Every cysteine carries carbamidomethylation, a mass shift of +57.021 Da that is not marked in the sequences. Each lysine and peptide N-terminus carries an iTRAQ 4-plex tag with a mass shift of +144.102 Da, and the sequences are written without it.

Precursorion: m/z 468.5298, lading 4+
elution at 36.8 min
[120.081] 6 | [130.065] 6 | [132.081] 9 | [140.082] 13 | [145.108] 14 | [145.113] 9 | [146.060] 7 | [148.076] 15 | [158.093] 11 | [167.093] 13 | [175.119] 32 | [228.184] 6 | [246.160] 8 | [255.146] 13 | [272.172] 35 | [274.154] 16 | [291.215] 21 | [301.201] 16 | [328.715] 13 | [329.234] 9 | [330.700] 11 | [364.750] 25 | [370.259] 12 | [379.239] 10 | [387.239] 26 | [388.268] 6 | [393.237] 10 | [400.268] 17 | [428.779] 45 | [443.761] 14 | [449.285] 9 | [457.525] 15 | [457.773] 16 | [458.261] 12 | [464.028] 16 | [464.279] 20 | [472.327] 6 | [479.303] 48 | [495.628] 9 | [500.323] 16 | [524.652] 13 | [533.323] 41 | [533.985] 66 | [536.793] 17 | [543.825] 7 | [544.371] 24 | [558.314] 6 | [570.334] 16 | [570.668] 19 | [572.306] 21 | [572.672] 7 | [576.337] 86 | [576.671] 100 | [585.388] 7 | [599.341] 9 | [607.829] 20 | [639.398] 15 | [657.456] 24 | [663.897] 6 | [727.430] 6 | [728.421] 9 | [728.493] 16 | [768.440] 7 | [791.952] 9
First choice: ELLREETGAALKPR [secure, 99%]
Modified residues: only the fixed ones
Monoisotopic mass: 1870.0880 Da
Precursor mass error: +1.1 ppm
Share of listed intensity explained: 57%
Protein: Collagen alpha-1(XVIII) chain (COL18A1, P39060)
Protein positions: 675-688
Organism: Homo sapiens
Observed mass: 1870.090 Da
Interpreted peaks: 533.99 b12+++; 479.30 y8++; 428.78 y7++; 533.32 y13+++; 272.17 y2; 175.12 y1; 387.24 b2; 364.75 y5++; 544.37 y3; 657.46 y4; 572.31 b9++; 464.28 prec-NH3++++; 607.83 b10++; 400.27 y6++; 536.79 b8++; 500.32 b3; 728.49 y5; 464.03 prec-H2O++++; 274.15 b1; 639.40 b4-NH3; 255.15 y2-NH3; 328.72 b4++; 370.26 internal KP; 158.09 y1-NH3; 393.24 b5++; 599.34 y10-H2O++; 329.23 y4++; 495.63 y12+++; 791.95 b12-NH3++; 246.16 a1; 543.83 y9++; 768.44 b5-NH3; 472.33 a3

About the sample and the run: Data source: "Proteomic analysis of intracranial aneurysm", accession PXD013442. The specimen is from Homo sapiens. Digestion of the proteins employed trypsin. Instrument = LTQ Orbitrap; fragmentation = HCD.